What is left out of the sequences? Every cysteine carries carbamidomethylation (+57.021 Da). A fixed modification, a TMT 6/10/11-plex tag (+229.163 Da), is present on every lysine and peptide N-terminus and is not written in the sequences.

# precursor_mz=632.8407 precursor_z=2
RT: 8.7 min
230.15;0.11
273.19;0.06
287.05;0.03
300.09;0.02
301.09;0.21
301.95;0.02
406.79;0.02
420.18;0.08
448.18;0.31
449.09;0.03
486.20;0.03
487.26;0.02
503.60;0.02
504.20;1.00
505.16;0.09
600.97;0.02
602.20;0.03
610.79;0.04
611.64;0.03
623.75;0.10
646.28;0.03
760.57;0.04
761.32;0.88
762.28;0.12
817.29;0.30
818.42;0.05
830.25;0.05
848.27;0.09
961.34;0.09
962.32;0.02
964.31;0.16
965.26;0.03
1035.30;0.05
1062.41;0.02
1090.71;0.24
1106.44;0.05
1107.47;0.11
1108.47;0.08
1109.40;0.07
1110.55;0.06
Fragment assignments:
| m/z | ion |
|---|---|
| 504.20 | y4 |
| 817.29 | y7 |
| 964.31 | y8 |
| 301.09 | b1 |
| 448.18 | b2 |
| 646.28 | b4 |
| 761.32 | b5 |
| 848.27 | b6 |
| 961.34 | b7 |
| 287.05 | y2-NH3 |
| 486.20 | y4-H2O |
| 602.20 | y5-NH3 |
| 830.25 | b6-H2O |
| 273.19 | a1 |
| 420.18 | a2 |
| 623.75 | prec-H2O^2 |
| 449.09 | b2 M+1 |
| 505.16 | y4 M+1 |
| 762.28 | b5 M+1 |
| 818.42 | y7 M+1 |
| 962.32 | b7 M+1 |
| 965.26 | y8 M+1 |
Assignment: AFPTDSLER
Certainty: secure, 99%
Modified residues: only the fixed ones; Calculated monoisotopic mass: 1263.6662 Da; Matched intensity: 79%; Backbone bonds with an ion: 6 of 8; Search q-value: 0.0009; Source protein: Insulin receptor substrate 4 (IRS4, O14654); Position in protein: 1102-1110; Species: Homo sapiens; Order not fixed by the main ion series: P3-T4, E8-R9

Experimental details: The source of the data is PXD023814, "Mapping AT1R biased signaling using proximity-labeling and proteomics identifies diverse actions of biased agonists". The sample under study is from Homo sapiens. The sample: material: cells (streptavidin-enriched proximity-labeled proteins); genotype: doxycycline-inducible AT1R-APEX overexpression; extract: biotin-streptavidin enrichment; method: TMT multiplexed labeling, Orbitrap. The digest was prepared with trypsin. The data were collected using CID fragmentation. Expect fragment mass errors of up to 0.5 m/z.